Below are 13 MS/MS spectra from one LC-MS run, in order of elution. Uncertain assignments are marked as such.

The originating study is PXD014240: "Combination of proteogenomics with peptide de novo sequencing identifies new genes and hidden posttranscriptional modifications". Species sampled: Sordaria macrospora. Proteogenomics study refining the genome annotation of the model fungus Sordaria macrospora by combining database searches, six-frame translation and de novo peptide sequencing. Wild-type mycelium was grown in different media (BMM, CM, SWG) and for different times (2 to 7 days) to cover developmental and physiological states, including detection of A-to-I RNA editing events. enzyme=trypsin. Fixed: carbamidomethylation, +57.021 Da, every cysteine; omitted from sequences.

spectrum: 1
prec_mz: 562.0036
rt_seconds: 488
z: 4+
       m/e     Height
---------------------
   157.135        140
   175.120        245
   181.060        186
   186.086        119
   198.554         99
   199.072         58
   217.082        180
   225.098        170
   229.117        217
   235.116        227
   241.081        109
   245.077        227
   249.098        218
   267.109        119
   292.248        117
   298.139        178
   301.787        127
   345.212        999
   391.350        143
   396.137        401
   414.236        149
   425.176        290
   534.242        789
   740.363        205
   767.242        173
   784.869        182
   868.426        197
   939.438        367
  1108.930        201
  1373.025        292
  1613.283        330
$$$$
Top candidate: EDVEEHTVHETAQEEHPTK (0.90)
Mods: none; Chemical formula: C93H141N27O38; Error: -3.5 ppm; Intensity explained: 29%; Protein's organism: Sordaria macrospora
Fragment ions: 217.082: a2; 245.077: b2; 345.212: y3; 740.363: y6; 868.426: y7; 939.438: y8

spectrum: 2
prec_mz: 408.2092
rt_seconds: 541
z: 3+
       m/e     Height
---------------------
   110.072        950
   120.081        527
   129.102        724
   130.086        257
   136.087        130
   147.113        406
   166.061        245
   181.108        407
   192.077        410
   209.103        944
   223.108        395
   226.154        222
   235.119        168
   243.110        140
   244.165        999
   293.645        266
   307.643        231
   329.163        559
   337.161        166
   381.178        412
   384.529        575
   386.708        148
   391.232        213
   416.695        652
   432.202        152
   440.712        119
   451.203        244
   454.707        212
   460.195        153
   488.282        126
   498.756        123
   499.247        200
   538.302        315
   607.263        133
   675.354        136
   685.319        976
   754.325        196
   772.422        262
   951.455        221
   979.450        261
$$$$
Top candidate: AHQNPHFFPK (0.99)
Mods: none; Chemical formula: C58H79N17O13; Error: +1.2 ppm; Intensity explained: 73%; Protein's organism: Sordaria macrospora
Fragment ions: 110.072: imm. H; 120.081: imm. F; 129.102: y1-H2O; 130.086: y1-NH3; 147.113: y1; 181.108: a2; 209.103: b2; 226.154: y2-H2O; 235.119: int. PH; 243.110: int. QN; 244.165: y2; 337.161: b3; 384.529: y9+++; 386.708: y6++; 391.232: y3; 416.695: b7++; 432.202: int. HFF; 451.203: b4; 499.247: y8-NH3++; 538.302: y4; 675.354: y5; 685.319: b6; 772.422: y6; 951.455: a8; 979.450: b8

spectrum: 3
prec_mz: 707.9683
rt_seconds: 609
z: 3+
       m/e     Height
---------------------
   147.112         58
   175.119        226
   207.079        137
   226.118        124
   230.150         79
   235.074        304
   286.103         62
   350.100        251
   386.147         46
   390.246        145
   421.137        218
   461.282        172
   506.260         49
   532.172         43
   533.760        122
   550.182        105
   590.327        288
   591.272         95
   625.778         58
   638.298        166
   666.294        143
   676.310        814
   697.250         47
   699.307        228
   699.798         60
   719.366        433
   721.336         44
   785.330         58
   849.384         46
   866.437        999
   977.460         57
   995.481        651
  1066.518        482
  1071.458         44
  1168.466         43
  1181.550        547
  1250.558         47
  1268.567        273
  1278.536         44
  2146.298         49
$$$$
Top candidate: TKFECPQCGTQM[+15.9949]STSSEK (0.90)
Mods: oxidation on M12; Chemical formula: C84H136N24O34S3; Error: +0.8 ppm; Intensity explained: 8%; Protein's organism: Sordaria macrospora
Fragment ions: 147.112: y1; 230.150: b2; 506.260: b4; 638.298: y6; 666.294: b5; 721.336: y7-CH4SO; 785.330: y7; 1071.458: y10

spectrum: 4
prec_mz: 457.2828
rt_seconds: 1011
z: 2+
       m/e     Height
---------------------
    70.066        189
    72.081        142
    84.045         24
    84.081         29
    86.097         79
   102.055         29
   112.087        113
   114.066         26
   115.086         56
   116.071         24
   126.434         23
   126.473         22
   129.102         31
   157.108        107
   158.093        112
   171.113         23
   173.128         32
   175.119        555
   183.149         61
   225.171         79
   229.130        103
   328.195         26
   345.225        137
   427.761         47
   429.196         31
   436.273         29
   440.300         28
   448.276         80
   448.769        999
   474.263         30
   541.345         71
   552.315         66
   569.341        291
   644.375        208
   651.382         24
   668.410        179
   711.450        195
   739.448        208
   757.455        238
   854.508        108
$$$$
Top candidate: RLGIEVAR (0.99)
Mods: none; Chemical formula: C39H72N14O11; Error: +0.6 ppm; Intensity explained: 84%; Protein's organism: Sordaria macrospora
Fragment ions: 72.081: imm. V; 84.045: imm. E-H2O; 86.097: imm. L/I; 102.055: imm. E; 112.087: imm. R-NH3; 157.108: y1-H2O; 158.093: y1-NH3; 171.113: int. LG; 175.119: y1; 229.130: y2-NH3; 328.195: y3-NH3; 345.225: y3; 440.300: b4; 448.276: parent-H2O++; 448.769: parent-NH3++; 474.263: y4; 541.345: a5; 552.315: b5-NH3; 569.341: b5; 644.375: y6; 651.382: b6-NH3; 668.410: b6; 711.450: a7; 739.448: b7; 757.455: y7

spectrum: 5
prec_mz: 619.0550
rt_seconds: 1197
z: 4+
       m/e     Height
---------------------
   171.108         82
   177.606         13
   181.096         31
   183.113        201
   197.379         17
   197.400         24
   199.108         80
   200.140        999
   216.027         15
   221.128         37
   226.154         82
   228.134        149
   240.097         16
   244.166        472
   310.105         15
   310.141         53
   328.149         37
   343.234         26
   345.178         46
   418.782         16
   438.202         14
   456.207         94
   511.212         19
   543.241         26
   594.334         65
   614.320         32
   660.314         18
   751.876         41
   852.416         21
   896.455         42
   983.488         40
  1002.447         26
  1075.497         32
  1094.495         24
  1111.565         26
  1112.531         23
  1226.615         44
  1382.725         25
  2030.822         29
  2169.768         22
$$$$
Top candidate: NIPTEQSTTFQDQSSSKHNVPK (0.90)
Mods: none; Chemical formula: C104H165N31O39; Error: +1.1 ppm; Intensity explained: 71%; Protein's organism: Sordaria macrospora
Fragment ions: 181.096: int. PT-H2O; 199.108: int. PT; 200.140: a2; 226.154: y2-H2O; 228.134: b2; 244.166: y2; 310.141: int. PTE-H2O; 328.149: int. PTE; 343.234: y3; 456.207: int. PTEQ; 543.241: int. PTEQS; 594.334: y5; 852.416: y15++; 1226.615: y11

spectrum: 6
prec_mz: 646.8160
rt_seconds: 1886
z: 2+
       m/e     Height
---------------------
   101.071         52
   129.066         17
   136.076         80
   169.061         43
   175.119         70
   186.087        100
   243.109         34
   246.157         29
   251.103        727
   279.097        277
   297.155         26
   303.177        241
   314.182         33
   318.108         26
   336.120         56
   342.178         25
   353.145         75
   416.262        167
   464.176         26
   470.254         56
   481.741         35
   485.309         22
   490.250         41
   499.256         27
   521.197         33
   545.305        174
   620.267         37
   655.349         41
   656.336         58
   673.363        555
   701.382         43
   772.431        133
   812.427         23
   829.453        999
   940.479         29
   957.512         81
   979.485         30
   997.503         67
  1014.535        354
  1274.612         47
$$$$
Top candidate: DYGQGVQEIGAR (0.99)
Mods: none; Chemical formula: C54H85N17O20; Error: +1.4 ppm; Intensity explained: 92%; Protein's organism: Sordaria macrospora
Fragment ions: 101.071: imm. Q; 129.066: int. GA; 136.076: imm. Y; 175.119: y1; 186.087: int. GQ; 243.109: int. GQG; 246.157: y2; 251.103: a2; 279.097: b2; 303.177: y3; 318.108: b3-H2O; 336.120: b3; 342.178: int. GQGV; 416.262: y4; 464.176: b4; 470.254: y9-H2O++; 499.256: y10-NH3++; 521.197: b5; 545.305: y5; 620.267: b6; 655.349: y6-H2O; 656.336: y6-NH3; 673.363: y6; 772.431: y7; 812.427: y8-NH3; 829.453: y8; 940.479: y9-NH3; 957.512: y9; 997.503: y10-NH3; 1014.535: y10

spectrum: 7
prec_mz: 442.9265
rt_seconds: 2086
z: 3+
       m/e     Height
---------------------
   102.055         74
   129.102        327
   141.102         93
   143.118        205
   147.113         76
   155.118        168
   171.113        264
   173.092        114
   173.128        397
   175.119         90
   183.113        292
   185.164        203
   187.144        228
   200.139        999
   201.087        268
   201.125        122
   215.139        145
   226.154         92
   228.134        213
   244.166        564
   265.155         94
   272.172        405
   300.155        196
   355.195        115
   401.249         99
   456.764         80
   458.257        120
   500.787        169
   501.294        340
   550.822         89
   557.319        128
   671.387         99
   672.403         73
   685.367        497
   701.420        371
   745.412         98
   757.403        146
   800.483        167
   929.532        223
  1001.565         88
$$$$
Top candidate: NLVAEVSIKEPK (0.99)
Mods: none; Chemical formula: C59H103N15O19; Error: +1.7 ppm; Intensity explained: 43%; Protein's organism: Sordaria macrospora
Fragment ions: 102.055: imm. E; 129.102: y1-H2O; 147.113: y1; 200.139: a2; 226.154: y2-H2O; 228.134: b2; 244.166: y2; 300.155: int. VAE; 355.195: y3-H2O; 458.257: int. SIKE; 500.787: y9++; 701.420: y6; 800.483: y7; 929.532: y8

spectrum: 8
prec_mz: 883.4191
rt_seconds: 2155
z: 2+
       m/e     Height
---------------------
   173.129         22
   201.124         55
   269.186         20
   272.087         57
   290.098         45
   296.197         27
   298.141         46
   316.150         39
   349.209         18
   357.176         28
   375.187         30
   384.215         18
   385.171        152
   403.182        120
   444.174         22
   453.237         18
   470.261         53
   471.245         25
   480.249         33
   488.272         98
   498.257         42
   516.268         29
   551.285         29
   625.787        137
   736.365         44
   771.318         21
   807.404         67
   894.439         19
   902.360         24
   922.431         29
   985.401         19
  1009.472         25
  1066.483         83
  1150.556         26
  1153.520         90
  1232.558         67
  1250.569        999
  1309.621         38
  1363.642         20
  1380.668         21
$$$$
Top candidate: LSDSLPSGSDAGQAMTTK (0.99)
Mods: none; Chemical formula: C71H120N20O30S; Error: +2.1 ppm; Intensity explained: 87%; Protein's organism: Sordaria macrospora
Fragment ions: 173.129: a2; 201.124: b2; 272.087: int. SDS-H2O; 290.098: int. SDS; 298.141: b3-H2O; 316.150: b3; 349.209: y3; 375.187: a4; 385.171: b4-H2O; 403.182: b4; 444.174: int. PSGSD; 480.249: y4; 488.272: a5; 498.257: b5-H2O; 516.268: b5; 551.285: y5; 625.787: y13++; 736.365: y7; 807.404: y8; 922.431: y9; 1009.472: y10; 1066.483: y11; 1153.520: y12; 1232.558: y13-H2O; 1250.569: y13; 1363.642: y14

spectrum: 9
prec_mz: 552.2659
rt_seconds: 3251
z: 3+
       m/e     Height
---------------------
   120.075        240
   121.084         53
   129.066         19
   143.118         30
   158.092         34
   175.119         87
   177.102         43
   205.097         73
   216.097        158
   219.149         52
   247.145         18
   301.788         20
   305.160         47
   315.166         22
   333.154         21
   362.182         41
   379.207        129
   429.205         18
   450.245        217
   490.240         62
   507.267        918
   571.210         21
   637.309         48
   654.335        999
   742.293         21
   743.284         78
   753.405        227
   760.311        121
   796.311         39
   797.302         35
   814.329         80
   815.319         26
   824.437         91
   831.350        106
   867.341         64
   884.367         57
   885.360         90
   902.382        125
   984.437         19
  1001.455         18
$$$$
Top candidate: TNVNSDEAAVFGAGFR (0.99)
Mods: none; Chemical formula: C71H107N21O25; Error: +0.7 ppm; Intensity explained: 86%; Protein's organism: Sordaria macrospora
Fragment ions: 129.066: int. GA; 158.092: y1-NH3; 175.119: y1; 177.102: int. FG-CO; 205.097: int. FG; 216.097: b2; 219.149: int. VF-CO; 247.145: int. VF; 305.160: y2-NH3; 315.166: b3; 333.154: int. FGAG; 362.182: y3-NH3; 379.207: y3; 429.205: b4; 450.245: y4; 490.240: y5-NH3; 507.267: y5; 637.309: y6-NH3; 654.335: y6; 742.293: b7-H2O; 743.284: b7-NH3; 753.405: y7; 760.311: b7; 824.437: y8; 831.350: b8; 884.367: b9-H2O; 885.360: b9-NH3; 902.382: b9; 1001.455: b10

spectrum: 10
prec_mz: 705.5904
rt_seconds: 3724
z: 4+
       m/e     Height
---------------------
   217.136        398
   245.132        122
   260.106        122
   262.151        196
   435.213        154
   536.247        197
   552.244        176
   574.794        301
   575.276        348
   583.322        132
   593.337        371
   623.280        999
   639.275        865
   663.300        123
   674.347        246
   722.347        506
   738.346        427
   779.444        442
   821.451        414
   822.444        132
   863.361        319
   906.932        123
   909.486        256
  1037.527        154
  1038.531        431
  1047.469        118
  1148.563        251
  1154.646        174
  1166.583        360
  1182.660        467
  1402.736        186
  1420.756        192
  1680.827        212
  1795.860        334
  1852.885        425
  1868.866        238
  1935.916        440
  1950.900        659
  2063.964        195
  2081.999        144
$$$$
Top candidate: RPLPEIDFTIHTMEDGTQVSTM[+15.9949]ER (0.70) or RPLPEIDFTIHTM[+15.9949]EDGTQVSTMER (0.20)
Protein's organism: Sordaria macrospora
Fragment ions (first sequence): 552.244: y4; 575.276: y5-CH4SO; 583.322: b10-NH3++; 593.337: b5; 639.275: y5; 674.347: y6-CH4SO; 738.346: y6; 821.451: b7; 1182.660: b10; 1402.736: b12-H2O; 1420.756: b12; 1680.827: b14; 1795.860: b15; 1852.885: b16; 1935.916: b17-H2O; 2063.964: b18-H2O; 2081.999: b18

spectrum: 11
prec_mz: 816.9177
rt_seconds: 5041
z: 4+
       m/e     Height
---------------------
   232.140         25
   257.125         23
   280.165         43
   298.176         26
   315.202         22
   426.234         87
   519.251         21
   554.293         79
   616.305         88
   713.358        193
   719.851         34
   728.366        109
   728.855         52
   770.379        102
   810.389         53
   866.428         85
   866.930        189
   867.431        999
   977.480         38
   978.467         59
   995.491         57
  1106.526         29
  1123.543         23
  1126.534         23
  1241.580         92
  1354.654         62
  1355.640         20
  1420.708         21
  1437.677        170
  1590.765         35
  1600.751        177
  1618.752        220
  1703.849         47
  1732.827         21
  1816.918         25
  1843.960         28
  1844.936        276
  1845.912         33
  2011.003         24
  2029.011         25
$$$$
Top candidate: TGLYRHPWDDITYLLPSLQQPGPPGTEGR (0.99)
Mods: none; Chemical formula: C148H222N40O44; Error: +1.6 ppm; Intensity explained: 84%; Protein's organism: Sordaria macrospora
Fragment ions: 232.140: y2; 257.125: int. QQ; 280.165: int. LPS-H2O; 298.176: int. LPS; 426.234: int. PSLQ; 519.251: y5; 554.293: int. PSLQQ; 616.305: y6; 713.358: y7; 719.851: b12-NH3++; 770.379: y8; 866.428: b14++; 867.431: y9; 977.480: y10-H2O; 978.467: y10-NH3; 995.491: y10; 1106.526: y11-NH3; 1123.543: y11; 1126.534: b9; 1241.580: b10; 1354.654: b11; 1420.708: y14; 1437.677: b12-H2O; 1590.765: a13; 1600.751: b13-H2O; 1618.752: b13; 1844.936: b15; 2011.003: b17-H2O; 2029.011: b17

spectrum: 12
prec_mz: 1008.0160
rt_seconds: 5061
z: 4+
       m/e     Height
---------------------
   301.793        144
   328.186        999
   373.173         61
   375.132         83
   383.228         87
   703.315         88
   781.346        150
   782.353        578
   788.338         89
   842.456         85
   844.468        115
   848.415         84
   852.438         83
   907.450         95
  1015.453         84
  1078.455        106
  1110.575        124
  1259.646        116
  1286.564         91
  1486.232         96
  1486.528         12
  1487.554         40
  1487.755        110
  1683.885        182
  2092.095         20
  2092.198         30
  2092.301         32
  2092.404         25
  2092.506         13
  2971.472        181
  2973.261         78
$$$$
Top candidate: VLDMQDGSIVAMTETGDVKQNLPVIDQSSLWNRLQK (0.60)
Fragment ions: 328.186: b3; 842.456: y14++; 844.468: y6; 1259.646: y10; 1486.232: y26++; 1487.755: y12; 1683.885: y14; 2971.472: y26

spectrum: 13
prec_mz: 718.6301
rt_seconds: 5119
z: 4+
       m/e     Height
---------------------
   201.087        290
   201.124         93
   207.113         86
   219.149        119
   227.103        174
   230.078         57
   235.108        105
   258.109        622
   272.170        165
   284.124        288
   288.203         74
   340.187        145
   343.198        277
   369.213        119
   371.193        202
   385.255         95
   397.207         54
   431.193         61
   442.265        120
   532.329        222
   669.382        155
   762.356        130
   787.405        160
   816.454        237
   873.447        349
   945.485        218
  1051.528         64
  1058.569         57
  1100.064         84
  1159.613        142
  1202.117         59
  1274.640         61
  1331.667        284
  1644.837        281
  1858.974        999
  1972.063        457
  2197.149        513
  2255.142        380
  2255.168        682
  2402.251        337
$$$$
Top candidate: AEGLVFGPEIITANKGDTLEFHFLPR (0.99)
Mods: none; Chemical formula: C133H203N33O38; Error: -1.9 ppm; Intensity explained: 78%; Protein's organism: Sordaria macrospora
Fragment ions: 201.087: b2; 227.103: int. PE; 258.109: b3; 272.170: y2; 284.124: int. GPE; 340.187: int. PEI; 343.198: a4; 371.193: b4; 385.255: y3; 397.207: int. GPEI; 431.193: int. FGPE; 532.329: y4; 669.382: y5; 787.405: y13++; 816.454: y6; 873.447: y15++; 945.485: y7; 1058.569: y8; 1159.613: y9; 1274.640: y10; 1331.667: y11; 1644.837: y14; 1858.974: y16; 1972.063: y17; 2255.168: y20; 2402.251: y21